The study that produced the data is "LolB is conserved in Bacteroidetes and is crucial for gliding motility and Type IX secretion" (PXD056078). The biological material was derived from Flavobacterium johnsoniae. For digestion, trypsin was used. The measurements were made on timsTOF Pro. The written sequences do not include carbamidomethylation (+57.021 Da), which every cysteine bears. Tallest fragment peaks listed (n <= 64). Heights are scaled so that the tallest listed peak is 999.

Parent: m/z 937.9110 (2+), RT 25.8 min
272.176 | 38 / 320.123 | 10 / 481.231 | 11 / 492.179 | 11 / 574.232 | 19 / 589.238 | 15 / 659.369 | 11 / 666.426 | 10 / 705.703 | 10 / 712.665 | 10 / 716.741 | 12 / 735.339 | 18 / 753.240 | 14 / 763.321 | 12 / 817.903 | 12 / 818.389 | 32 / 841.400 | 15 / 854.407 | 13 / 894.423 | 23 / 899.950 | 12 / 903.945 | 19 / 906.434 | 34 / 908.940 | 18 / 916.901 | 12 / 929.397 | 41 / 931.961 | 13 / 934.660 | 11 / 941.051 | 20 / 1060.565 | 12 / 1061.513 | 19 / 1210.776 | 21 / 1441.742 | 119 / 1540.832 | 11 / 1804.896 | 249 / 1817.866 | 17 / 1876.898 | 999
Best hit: M(+15.99)SADMESIMKGYQDPR
Est. probability: 25%
Close rivals: MSADM(+15.99)ESIMKGYQDPR (20%); MSADMESIM(+15.99)KGYQDPR (15%); something unlisted (40%)
Localization is not certain.
Assigned peaks (first sequence):
272.176 → y2
735.339 → y6
929.397 → precursor-17^2